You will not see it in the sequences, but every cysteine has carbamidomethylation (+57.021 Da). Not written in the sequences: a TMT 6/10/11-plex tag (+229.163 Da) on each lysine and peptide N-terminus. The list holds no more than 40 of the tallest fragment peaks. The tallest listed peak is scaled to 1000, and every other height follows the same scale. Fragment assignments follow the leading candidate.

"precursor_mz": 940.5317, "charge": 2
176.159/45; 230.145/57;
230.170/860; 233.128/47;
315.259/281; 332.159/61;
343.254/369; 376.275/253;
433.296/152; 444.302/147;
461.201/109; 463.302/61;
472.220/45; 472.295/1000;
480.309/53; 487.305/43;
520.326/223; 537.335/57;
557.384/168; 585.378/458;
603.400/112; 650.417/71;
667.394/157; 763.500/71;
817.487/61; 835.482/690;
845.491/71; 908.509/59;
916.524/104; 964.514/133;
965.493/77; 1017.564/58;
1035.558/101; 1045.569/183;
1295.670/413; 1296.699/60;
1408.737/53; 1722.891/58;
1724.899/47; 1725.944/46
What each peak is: [(376.275, "y(1)+ +K"), (463.302, "y(2)+ +S"), (520.326, "y(3)+ +G"), (667.394, "y(4)+ +F"), (835.482, "y(6)+ +PA"), (964.514, "y(7)+ +E"), (1035.558, "y(8)+ +A"), (1295.670, "y(10)+ +PY"), (1408.737, "y(11)+ +L"), (343.254, "b(1)+ +I"), (472.295, "b(2)+ +E"), (585.378, "b(3)+ +L"), (845.491, "b(5)+ +PY"), (916.524, "b(6)+ +A"), (1045.569, "b(7)+ +E"), (1017.564, "y(8)-H2O+"), (315.259, "a(1)+"), (444.302, "a(2)+"), (557.384, "a(3)+"), (332.159, "internal-PYA"), (461.201, "internal-PYAE"), (230.170, "cleaved tag")]
Leading candidate: IELPYAEPAFGSK
Estimated confidence: confident, 99%
Not ruled out: none in contention
Elemental formula: C83[13C]8H140N16[15N]2O24
Calculated mass: 1879.0497 Da
Share of listed intensity explained: 84%
Residues whose order the peaks leave open: P4-Y5, P8-A9

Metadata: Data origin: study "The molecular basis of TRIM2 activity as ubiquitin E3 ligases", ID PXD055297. The study covers Homo sapiens and Mus musculus. Sample details: method: TMT isobaric labelling, high pH reversed-phase fractionation, nanoLC-MS/MS DDA; fraction: fraction 3. Proteins were subjected to digestion with trypsin. The fragmentation method was HCD.